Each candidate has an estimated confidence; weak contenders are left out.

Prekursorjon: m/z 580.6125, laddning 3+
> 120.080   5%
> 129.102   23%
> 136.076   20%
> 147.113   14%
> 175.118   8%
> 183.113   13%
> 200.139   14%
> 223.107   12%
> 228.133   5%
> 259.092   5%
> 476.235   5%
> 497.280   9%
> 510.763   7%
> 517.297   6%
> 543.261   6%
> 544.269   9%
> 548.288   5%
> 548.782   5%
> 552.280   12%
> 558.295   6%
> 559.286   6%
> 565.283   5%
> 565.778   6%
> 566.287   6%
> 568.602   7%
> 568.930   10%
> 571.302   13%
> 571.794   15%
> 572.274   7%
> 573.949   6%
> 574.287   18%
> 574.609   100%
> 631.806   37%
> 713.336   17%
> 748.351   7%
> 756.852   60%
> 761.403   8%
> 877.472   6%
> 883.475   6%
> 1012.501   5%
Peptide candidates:
  QVSYDQNEMKEQLK, probable
Modifications: none; Elemental formula: C73H118N20O27S; Theoretical neutral mass: 1738.8196 Da; Mass error: -2.3 ppm; Explained intensity: 61%; Cleavages seen: 6 of 13; Precursor neutral mass: 1738.816 Da
Peaks accounted for:
> 120.080   5% = ?
> 129.102   23% = y1-H2O
> 136.076   20% = imm Y
> 147.113   14% = y1
> 175.118   8% = ?
> 183.113   13% = ?
> 200.139   14% = a2
> 223.107   12% = ?
> 228.133   5% = b2
> 259.092   5% = ?
> 476.235   5% = ?
> 497.280   9% = ?
> 510.763   7% = ?
> 517.297   6% = y4
> 543.261   6% = ?
> 544.269   9% = ?
> 548.288   5% = ?
> 548.782   5% = ?
> 552.280   12% = ?
> 558.295   6% = ?
> 559.286   6% = ?
> 565.283   5% = y9-H2O++
> 565.778   6% = y9-NH3++
> 566.287   6% = ?
> 568.602   7% = ?
> 568.930   10% = ?
> 571.302   13% = ?
> 571.794   15% = ?
> 572.274   7% = ?
> 573.949   6% = ?
> 574.287   18% = y9++
> 574.609   100% = prec-H2O+++
> 631.806   37% = y10++
> 713.336   17% = y11++
> 748.351   7% = ?
> 756.852   60% = y12++
> 761.403   8% = ?
> 877.472   6% = ?
> 883.475   6% = ?
> 1012.501   5% = ?

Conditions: Sample details: run type: standard. Peptide fragmentation: HCD. The peptides are synthetic standards.